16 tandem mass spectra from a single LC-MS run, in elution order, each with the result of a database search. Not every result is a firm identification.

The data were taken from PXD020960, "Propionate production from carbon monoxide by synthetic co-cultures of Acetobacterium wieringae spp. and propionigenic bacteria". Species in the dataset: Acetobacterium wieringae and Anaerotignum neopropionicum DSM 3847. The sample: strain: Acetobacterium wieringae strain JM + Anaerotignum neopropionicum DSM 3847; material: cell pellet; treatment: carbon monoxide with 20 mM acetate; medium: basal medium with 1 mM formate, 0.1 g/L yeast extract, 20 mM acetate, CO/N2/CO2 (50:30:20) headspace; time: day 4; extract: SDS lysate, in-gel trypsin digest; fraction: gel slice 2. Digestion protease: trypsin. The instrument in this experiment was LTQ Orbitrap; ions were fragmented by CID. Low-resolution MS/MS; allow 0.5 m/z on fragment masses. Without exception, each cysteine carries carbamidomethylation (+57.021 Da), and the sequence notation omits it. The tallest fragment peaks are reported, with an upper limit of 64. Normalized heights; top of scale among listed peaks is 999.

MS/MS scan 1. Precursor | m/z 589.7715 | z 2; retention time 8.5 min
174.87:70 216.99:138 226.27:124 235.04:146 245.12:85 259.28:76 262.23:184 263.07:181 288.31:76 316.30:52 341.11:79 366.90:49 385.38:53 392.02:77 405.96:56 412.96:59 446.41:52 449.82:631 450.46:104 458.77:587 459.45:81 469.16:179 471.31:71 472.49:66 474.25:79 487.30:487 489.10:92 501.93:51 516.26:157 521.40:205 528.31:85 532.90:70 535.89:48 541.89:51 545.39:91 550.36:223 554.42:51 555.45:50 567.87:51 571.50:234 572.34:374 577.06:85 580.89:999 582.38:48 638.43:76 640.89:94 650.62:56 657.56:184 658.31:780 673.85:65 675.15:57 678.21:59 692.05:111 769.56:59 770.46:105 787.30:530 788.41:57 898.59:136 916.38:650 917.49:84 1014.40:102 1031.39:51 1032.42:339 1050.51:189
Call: FDEEGNPKDK, 99%
Fragment ions: a2 (235.04) | y2-NH3 or b2-H2O (245.12) | y2 (262.23) | b2 (263.07) | b3 (392.02) | y8-H2O(2+) (449.82) | y8(2+) (458.77) | y4-H2O (469.16) | y4 (487.30) | y9(2+) (516.26) | p-H2O(2+) (580.89) | y6 (658.31) | b6-NH3 (675.15) | y7 (787.30) | y7 isotope (788.41) | y8 (916.38) | y8 isotope (917.49) | b9-H2O or y9-NH3 (1014.40) | y9 (1031.39) | b9 (1032.42)

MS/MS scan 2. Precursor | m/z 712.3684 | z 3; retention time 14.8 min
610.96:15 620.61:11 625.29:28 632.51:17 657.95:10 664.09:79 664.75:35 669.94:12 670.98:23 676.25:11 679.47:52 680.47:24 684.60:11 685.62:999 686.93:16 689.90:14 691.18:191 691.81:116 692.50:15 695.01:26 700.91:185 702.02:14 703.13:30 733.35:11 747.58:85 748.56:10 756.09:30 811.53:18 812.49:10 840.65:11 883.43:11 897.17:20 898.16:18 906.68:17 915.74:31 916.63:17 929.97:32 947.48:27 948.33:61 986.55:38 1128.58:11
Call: QITNNKRPITSAADM(ox)AM(ox)LK, 60%
Fragment ions: y5 (625.29) | b14(2+) (756.09) | y16(2+) (897.17) | y17(2+) (947.48)

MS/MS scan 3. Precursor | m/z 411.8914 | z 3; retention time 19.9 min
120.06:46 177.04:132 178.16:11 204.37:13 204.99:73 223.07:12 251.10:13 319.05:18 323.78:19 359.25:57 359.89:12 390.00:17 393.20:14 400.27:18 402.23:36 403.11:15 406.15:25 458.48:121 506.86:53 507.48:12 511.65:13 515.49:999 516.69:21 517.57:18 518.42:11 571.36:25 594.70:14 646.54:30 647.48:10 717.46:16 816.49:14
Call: GFNVVADEVRK, 99%
Fragment ions: imm F (120.06) | a2 (177.04) | b2 (204.99) | y6(2+) (359.25) | y3 (402.23) | p-H2O(3+) (406.15) | y8(2+) (458.48) | y9(2+) (515.49) | b6-NH3 (571.36) | y5 (646.54) | y5 isotope (647.48)

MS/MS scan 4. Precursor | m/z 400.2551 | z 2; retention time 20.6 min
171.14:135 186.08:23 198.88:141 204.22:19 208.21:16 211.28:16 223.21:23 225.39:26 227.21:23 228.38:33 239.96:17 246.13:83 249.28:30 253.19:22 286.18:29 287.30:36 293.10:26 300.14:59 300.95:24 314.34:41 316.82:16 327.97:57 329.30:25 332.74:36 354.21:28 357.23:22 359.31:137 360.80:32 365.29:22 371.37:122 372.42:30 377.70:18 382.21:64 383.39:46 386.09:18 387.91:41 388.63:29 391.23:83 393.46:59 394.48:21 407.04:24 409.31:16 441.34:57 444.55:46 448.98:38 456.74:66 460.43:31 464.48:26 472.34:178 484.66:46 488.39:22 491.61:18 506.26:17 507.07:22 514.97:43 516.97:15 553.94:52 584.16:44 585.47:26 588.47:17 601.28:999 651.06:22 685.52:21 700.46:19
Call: VVEILAR, 50%; else VVEIIAR, 50%
The sequence fits with Ile and with Leu.
Fragment ions, taking the likeliest candidate: a2 (171.14) | b2 (198.88) | y2 (246.13) | a3 (300.14) | y3 (359.31) | p-H2O(2+) (391.23) | b4 (441.34) | y4 (472.34) | y5 (601.28)

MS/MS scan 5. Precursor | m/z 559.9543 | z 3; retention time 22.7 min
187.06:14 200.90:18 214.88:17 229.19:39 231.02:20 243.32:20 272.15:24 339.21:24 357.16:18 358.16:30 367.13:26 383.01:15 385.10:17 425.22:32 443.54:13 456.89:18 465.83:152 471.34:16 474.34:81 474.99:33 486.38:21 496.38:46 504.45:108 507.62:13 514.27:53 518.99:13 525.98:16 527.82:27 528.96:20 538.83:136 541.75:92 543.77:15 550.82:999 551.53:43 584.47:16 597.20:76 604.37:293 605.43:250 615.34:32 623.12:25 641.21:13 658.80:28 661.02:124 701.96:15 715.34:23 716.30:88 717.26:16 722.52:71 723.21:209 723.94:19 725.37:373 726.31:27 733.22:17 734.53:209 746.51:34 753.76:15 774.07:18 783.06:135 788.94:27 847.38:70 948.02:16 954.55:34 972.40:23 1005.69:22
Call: LDELMEASGGIGTTKR, 90%
Fragment ions: b2 (229.19) | b3 (358.16) | y10(2+) (474.34) | y11(2+) (538.83) | y12(2+) (604.37) | y13(2+) (661.02) | y7-NH3 (715.34) | y14-H2O(2+) (716.30) | y14(2+) (725.37) | y15(2+) (783.06)

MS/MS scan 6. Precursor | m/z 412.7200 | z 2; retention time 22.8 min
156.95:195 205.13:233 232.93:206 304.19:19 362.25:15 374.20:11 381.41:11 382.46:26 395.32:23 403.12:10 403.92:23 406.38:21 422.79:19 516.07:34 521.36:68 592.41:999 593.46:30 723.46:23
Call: TMAFNIK, 99%
Fragment ions: a2 (205.13) | b3 (304.19) | y3 (374.20) | p-H2O(2+) (403.92) | y4 (521.36) | y5 (592.41) | y5 isotope (593.46) | y6 (723.46)

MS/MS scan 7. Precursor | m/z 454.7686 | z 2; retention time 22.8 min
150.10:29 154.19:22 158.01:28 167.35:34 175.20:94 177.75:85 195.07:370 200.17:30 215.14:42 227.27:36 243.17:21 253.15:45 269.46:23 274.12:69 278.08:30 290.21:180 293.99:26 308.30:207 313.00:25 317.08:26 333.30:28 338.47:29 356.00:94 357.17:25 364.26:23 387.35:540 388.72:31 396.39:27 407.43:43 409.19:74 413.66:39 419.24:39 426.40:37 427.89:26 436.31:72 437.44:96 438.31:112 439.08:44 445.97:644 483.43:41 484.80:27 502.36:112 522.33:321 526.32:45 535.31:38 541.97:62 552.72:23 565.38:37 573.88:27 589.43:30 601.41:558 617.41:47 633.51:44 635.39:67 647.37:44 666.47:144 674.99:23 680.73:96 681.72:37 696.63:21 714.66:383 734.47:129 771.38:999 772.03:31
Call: HGIVDLVR, 99%
Fragment ions: y1 (175.20) | b2 (195.07) | b3-H2O (290.21) | b3 (308.30) | y3 (387.35) | b4 (407.43) | p-H2O(2+) (445.97) | y4 (502.36) | b5 (522.33) | y5 (601.41) | b6-H2O (617.41) | b6 (635.39) | y6 (714.66) | b7 (734.47) | y7 (771.38)

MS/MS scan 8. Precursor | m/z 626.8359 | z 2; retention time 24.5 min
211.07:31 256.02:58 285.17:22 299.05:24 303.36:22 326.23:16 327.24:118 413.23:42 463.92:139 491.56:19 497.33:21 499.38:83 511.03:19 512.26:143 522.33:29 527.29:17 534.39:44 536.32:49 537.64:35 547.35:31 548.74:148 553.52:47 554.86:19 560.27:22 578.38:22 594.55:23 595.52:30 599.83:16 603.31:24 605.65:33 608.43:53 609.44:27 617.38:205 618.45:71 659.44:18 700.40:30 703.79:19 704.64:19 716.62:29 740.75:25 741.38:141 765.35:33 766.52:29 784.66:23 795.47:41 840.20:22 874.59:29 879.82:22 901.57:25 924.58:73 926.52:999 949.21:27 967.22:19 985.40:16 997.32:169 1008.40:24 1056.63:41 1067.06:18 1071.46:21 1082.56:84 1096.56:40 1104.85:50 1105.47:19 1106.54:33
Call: GVVAPIYDQYK, 99%
Fragment ions: b4 (327.24) | y7(2+) (463.92) | y8(2+) (499.38) | y4-NH3 (536.32) | y9(2+) (548.74) | b7 (700.40) | y7 (926.52) | y8 (997.32) | y9 (1096.56) | b10 (1106.54)

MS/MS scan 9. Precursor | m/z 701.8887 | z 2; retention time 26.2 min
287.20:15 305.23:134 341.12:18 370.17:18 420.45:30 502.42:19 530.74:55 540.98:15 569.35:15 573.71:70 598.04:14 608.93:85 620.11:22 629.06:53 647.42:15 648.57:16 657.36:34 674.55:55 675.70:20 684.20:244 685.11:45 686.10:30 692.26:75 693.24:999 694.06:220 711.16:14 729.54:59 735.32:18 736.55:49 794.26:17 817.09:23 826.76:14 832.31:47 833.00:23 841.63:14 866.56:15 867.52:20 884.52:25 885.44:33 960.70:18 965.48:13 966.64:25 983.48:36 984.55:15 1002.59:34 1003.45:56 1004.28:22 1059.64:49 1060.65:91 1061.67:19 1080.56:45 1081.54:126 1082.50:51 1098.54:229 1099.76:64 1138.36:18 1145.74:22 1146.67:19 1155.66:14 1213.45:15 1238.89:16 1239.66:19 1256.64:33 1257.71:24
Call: QEFLRPLVDGTK, 99%
Fragment ions: y3 (305.23) | y4 (420.45) | b5-NH3 (657.36) | b5 (674.55) | b5 isotope (675.70) | p-H2O(2+) (693.24) | y7 (729.54) | b7 (884.52) | y8 (885.44) | b8-NH3 (966.64) | b8 (983.48) | b8 isotope (984.55) | b9-H2O (1080.56) | b9-NH3 (1081.54) | b9-NH3 isotope (1082.50) | b9 (1098.54) | y10 (1145.74) | y10 isotope (1146.67)

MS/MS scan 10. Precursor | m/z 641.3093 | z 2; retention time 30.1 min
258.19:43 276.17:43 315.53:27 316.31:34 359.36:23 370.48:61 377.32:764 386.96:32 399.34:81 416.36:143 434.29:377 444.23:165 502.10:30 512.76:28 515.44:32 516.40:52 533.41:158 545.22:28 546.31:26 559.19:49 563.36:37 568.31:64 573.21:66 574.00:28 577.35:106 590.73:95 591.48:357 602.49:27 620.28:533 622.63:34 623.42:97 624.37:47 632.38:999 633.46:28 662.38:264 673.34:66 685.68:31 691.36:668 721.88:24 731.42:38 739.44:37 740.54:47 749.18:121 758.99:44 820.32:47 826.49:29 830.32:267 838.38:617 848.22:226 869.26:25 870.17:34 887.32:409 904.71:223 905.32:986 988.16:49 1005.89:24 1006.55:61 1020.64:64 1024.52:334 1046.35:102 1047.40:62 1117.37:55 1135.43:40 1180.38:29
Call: GAEWFASVGTEK, 99%
Fragment ions: y2 (276.17) | y3 (377.32) | y4-H2O or a4 (416.36) | y4 (434.29) | b4 (444.23) | y9(2+) (512.76) | y5 (533.41) | a5 (563.36) | b5-H2O (573.21) | y10(2+) (577.35) | b5 (591.48) | y6 (620.28) | p-H2O(2+) (632.38) | b6 (662.38) | y7-H2O (673.34) | y7 (691.36) | b7-H2O (731.42) | b7 (749.18) | b8-H2O (830.32) | y8 (838.38) | b8 (848.22) | b9-H2O (887.32) | b9 (905.32) | y9 (1024.52) | b11-H2O (1117.37)

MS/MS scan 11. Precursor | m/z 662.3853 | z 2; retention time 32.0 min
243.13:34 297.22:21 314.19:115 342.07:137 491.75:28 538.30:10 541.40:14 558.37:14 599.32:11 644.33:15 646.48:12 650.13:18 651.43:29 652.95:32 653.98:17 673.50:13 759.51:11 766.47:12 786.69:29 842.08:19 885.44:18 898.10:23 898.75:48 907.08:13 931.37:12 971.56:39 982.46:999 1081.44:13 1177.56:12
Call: AGNVPVIDANILK, 99%
Fragment ions: a4 (314.19) | b4 (342.07) | y9(2+) (491.75) | b6 (538.30) | y5 (558.37) | b7 (651.43) | b8 (766.47) | y7 (786.69) | y9 (982.46)

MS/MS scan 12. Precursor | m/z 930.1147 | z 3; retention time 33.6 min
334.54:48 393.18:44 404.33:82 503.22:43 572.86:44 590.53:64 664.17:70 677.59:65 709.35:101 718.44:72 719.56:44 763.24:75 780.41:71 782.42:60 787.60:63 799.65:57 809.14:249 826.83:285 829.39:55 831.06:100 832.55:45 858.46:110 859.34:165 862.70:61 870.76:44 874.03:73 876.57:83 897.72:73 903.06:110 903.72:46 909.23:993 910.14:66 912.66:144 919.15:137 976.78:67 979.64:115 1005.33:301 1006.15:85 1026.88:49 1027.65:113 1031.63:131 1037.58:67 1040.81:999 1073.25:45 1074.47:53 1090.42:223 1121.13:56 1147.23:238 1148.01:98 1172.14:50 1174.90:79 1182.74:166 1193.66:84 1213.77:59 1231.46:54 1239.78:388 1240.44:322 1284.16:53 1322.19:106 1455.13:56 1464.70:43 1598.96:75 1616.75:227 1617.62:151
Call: YM(ox)NANVAGVHVPDEMIAELQADKEK, 99%
Fragment ions: y3 (404.33) | b6 (709.35) | y6 (718.44) | y6 isotope (719.56) | b7-NH3 (763.24) | b7 (780.41) | y14(2+) (809.14) | y23(3+) (826.83) | y15(2+) (858.46) | y17(2+) (976.78) | b18(2+) (979.64) | y18(2+) (1005.33) | y9 (1031.63) | y19(2+) (1040.81) | y20(2+) (1090.42) | y21(2+) (1147.23) | y22(2+) (1182.74) | y23(2+) (1239.78) | y14 (1616.75) | y14 isotope (1617.62)

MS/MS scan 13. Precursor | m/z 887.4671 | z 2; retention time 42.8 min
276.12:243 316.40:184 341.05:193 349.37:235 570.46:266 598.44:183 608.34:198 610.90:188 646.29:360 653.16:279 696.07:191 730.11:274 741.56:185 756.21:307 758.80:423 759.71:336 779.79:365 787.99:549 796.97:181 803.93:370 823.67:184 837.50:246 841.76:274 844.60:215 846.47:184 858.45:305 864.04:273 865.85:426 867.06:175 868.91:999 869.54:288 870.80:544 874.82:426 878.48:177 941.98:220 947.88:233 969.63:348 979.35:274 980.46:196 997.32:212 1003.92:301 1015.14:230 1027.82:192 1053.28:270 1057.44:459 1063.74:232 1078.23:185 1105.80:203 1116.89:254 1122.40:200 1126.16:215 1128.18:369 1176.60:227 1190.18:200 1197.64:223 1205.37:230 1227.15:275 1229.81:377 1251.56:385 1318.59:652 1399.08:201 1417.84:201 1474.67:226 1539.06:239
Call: AWVVDDETVITGLVEK, 99%
Fragment ions: y2 (276.12) | y6 (646.29) | y14(2+) (758.80) | y8 (858.45) | p-H2O(2+) (878.48) | b9-H2O (997.32) | y12 (1318.59) | y13 (1417.84)

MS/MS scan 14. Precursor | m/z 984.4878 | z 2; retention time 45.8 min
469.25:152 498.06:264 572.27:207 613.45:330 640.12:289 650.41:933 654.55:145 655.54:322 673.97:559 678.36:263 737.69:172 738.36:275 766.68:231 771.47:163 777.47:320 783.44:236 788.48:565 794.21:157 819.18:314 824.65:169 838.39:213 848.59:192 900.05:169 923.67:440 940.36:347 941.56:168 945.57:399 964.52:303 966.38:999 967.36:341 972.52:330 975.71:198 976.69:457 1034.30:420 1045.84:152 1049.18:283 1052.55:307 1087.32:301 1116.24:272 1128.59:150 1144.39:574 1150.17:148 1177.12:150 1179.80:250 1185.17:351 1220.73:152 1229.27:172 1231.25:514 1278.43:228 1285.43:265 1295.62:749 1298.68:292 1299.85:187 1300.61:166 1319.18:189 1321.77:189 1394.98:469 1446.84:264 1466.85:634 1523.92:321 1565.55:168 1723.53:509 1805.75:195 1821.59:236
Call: SLMIEVDQEVSSFEQVK, 99%
Fragment ions: y5 (650.41) | b6-H2O (655.54) | b7 (788.48) | y14(2+) (819.18) | y7 (824.65) | y8 (923.67) | p-H2O(2+) (975.71) | y9 (1052.55) | b10 (1144.39) | y11 (1295.62) | y12 (1394.98) | y13 (1523.92)

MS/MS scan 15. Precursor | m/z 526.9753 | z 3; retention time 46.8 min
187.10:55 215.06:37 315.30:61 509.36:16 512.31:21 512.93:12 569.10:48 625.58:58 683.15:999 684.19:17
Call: TIDILTLTEYLKR, 90%
Fragment ions: a2 (187.10) | b2 (215.06) | y8(2+) (512.31) | y9(2+) (569.10) | y10(2+) (625.58) | y11(2+) (683.15)

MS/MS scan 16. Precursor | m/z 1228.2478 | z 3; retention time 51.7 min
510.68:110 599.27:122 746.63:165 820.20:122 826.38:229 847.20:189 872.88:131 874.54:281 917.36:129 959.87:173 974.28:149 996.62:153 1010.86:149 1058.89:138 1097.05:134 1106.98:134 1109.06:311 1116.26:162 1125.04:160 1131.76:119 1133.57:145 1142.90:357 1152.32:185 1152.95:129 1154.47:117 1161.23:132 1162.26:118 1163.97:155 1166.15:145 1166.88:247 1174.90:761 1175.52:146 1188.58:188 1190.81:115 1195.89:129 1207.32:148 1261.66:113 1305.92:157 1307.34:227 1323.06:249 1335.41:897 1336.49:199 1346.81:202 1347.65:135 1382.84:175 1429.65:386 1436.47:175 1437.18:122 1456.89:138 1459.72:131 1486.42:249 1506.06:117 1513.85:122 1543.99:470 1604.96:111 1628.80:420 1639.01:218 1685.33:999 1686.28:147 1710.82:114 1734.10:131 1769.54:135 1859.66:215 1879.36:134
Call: SLGADPTQM(ox)PFGEVFTALQQGAIDGQENPYDTIR, 90%
Fragment ions: b17-H2O(2+) (874.54) | b9 (917.36) | y17(2+) (959.87) | a11 (1133.57) | y10-NH3 (1175.52) | b23(2+) (1188.58) | y23(2+) (1261.66) | y11 (1307.34) | y24(2+) (1335.41) | b14-NH3 (1429.65) | b31-H2O(2+) (1639.01)